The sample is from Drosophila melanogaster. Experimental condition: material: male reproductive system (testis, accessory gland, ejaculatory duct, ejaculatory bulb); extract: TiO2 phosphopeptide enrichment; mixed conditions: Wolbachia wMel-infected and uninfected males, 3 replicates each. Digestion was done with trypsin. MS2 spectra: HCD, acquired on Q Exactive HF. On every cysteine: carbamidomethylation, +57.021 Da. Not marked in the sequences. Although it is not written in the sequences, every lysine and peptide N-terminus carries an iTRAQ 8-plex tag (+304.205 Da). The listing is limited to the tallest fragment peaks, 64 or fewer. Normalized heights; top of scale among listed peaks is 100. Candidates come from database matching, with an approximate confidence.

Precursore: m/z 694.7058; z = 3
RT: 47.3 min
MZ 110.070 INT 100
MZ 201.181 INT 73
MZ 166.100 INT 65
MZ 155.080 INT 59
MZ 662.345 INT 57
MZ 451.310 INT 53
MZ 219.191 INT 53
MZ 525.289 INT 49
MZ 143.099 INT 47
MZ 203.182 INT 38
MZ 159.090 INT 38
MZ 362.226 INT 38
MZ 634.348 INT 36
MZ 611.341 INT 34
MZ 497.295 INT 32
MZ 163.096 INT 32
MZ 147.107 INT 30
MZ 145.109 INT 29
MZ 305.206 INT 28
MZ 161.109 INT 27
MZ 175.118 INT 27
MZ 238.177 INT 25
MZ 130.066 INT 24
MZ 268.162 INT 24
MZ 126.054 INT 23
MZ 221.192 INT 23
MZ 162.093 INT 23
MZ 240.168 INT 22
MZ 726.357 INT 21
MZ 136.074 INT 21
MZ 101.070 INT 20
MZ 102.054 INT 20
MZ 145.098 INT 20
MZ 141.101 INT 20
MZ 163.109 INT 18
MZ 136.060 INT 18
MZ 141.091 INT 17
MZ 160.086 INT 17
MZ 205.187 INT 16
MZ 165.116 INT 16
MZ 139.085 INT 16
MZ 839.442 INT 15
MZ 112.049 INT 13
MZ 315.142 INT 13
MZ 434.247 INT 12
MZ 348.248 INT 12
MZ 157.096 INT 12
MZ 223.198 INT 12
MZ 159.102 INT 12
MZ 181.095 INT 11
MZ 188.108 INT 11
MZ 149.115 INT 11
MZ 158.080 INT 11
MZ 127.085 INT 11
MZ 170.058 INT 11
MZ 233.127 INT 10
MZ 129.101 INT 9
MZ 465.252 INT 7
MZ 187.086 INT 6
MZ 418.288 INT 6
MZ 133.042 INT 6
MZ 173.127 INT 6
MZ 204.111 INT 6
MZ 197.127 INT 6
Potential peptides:
#1 GYHPGIWQIDCK, probability 90%
Modified residues: only the fixed ones
Molecular formula: C81[13C]14H144N24[15N]2O24S
Monoisotopic mass: 2081.0978 Da
Backbone bonds with an ion: 8 of 11
Observed mass: 2081.096 Da
Order taken from the database: P4-I6, W7-Q8
Fragment assignments: 451.31 [y1] | 611.34 [y2] | 726.36 [y3] | 839.44 [y4] | 362.23 [b1] | 525.29 [b2] | 662.35 [b3] | 465.25 [b6 2+] | 497.30 [a2] | 634.35 [a3] | 268.16 [internal PGI] | 101.07 [imm(Q)] | 110.07 [imm(H)] | 133.04 [imm(C(cam))] | 136.07 [imm(Y)] | 159.09 [imm(W)] | 305.21 [tag ion]